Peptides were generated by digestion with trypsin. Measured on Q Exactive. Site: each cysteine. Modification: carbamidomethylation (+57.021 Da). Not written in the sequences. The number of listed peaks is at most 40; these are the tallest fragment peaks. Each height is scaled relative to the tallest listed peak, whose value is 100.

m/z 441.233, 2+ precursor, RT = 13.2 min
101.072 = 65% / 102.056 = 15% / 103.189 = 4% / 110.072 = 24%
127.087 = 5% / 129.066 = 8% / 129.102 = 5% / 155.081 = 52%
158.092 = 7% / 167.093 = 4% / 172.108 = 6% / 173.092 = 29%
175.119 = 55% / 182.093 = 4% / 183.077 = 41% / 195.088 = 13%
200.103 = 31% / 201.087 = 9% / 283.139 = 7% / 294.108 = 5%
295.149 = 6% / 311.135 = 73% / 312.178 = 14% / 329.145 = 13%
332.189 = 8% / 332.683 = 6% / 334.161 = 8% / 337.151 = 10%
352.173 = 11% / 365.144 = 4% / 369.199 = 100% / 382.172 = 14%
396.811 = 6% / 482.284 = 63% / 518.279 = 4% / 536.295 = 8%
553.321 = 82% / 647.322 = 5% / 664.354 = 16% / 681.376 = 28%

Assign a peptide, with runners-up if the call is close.
  EAQALGHR (0.99)

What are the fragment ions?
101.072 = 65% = immonium Q / 102.056 = 15% = a(1) / 103.189 = 4% = unassigned / 110.072 = 24% = immonium H
127.087 = 5% = unassigned / 129.066 = 8% = unassigned / 129.102 = 5% = unassigned / 155.081 = 52% = unassigned
158.092 = 7% = y(1)-NH3 / 167.093 = 4% = int GH-CO / 172.108 = 6% = int AQ-CO / 173.092 = 29% = a(2)
175.119 = 55% = y(1) / 182.093 = 4% = unassigned / 183.077 = 41% = b(2)-H2O / 195.088 = 13% = int GH
200.103 = 31% = int AQ / 201.087 = 9% = b(2) / 283.139 = 7% = unassigned / 294.108 = 5% = unassigned
295.149 = 6% = y(2)-NH3 / 311.135 = 73% = b(3)-H2O / 312.178 = 14% = y(2) / 329.145 = 13% = b(3)
332.189 = 8% = unassigned / 332.683 = 6% = y(6)-NH3++ / 334.161 = 8% = unassigned / 337.151 = 10% = unassigned
352.173 = 11% = y(3)-NH3 / 365.144 = 4% = unassigned / 369.199 = 100% = y(3) / 382.172 = 14% = b(4)-H2O
396.811 = 6% = unassigned / 482.284 = 63% = y(4) / 518.279 = 4% = unassigned / 536.295 = 8% = y(5)-NH3
553.321 = 82% = y(5) / 647.322 = 5% = unassigned / 664.354 = 16% = y(6)-NH3 / 681.376 = 28% = y(6)

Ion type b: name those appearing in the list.
b2 and b3.

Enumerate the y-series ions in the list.
y1, y2, y3, y4, y5 and y6.

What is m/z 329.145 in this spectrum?
The signal at m/z 329.145 is annotated b(3): the first 3 residues (EAQ), charge 1+.